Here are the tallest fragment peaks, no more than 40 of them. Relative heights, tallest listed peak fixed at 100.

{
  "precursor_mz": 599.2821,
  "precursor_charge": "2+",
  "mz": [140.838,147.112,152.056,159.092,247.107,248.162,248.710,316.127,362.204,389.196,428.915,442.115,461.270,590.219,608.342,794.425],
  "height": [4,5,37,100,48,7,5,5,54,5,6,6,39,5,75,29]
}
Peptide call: [Gln->pyro-Glu]-QYEWFVGGTK
Confidence: almost certain, 99%
Bonds covered: 6 of 9; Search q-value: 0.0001; Protein match: Chromodomain-helicase-DNA-binding protein 1 (chd-1, O17909); Protein positions: 497-506; Taxon: Caenorhabditis elegans
Fragment matches:
* 147.112 = y1
* 159.092 = immonium W
* 247.107 = a2
* 248.162 = y2
* 316.127 = internal EW
* 362.204 = y4
* 389.196 = y7-NH3²⁺
* 461.270 = y5
* 590.219 = b4
* 608.342 = y6
* 794.425 = y7

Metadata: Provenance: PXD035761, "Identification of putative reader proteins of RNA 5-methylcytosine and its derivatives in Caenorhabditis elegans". Organism: Caenorhabditis elegans. The sample: material: whole worm lysate, RNA bait pulldown; time: gravid adult; medium: NGM plates with E. coli HB101. Peptides were generated by digestion with trypsin. MS/MS acquired on Q Exactive. Fragment peaks have been charge-reduced to 1+ wherever their charge could be determined.